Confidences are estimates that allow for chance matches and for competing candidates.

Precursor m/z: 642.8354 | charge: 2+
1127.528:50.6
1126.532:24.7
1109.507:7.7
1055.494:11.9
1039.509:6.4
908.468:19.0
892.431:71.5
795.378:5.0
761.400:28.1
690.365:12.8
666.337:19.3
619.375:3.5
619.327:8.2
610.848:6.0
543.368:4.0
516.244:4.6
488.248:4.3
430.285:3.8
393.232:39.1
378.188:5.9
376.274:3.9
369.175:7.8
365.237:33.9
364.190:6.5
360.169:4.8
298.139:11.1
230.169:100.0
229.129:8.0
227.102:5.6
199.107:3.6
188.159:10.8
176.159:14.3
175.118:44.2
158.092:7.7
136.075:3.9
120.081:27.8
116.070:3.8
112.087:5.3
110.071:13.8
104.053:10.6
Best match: [TMT6plex]-YPEAAFMAR (99%)
PTMs: a TMT 6/10/11-plex tag on the N-terminus | Share of listed intensity explained: 74% | Bonds covered: 8 of 8 | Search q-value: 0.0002 | Source protein: Coatomer subunit beta' (NEMVEDRAFT_v1g239070, A7RL77) | Protein positions: 750-758 | Organism: Nematostella vectensis
Peak annotations: 104.053 (imm. M), 112.087 (imm. R-NH3), 120.081 (imm. F), 136.075 (imm. Y), 158.092 (y1-NH3), 175.118 (y1), 199.107 (internal-PE-CO), 227.102 (internal-PE), 229.129 (y2-NH3), 230.169 (tag ion), 298.139 (internal-PEA), 360.169 (y3-NH3), 365.237 (a1), 369.175 (internal-PEAA), 393.232 (b1), 516.244 (internal-PEAAF), 619.327 (b3), 666.337 (y6), 690.365 (b4), 761.400 (b5), 795.378 (y7), 892.431 (y8), 908.468 (b6), 1039.509 (b7)

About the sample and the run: In terms of species, the sample is from Nematostella vectensis. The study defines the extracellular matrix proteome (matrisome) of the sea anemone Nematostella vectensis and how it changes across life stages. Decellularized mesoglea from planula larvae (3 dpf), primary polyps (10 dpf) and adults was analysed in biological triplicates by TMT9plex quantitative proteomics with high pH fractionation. Digestion of the proteins employed trypsin. For these measurements the instrument was Q Exactive.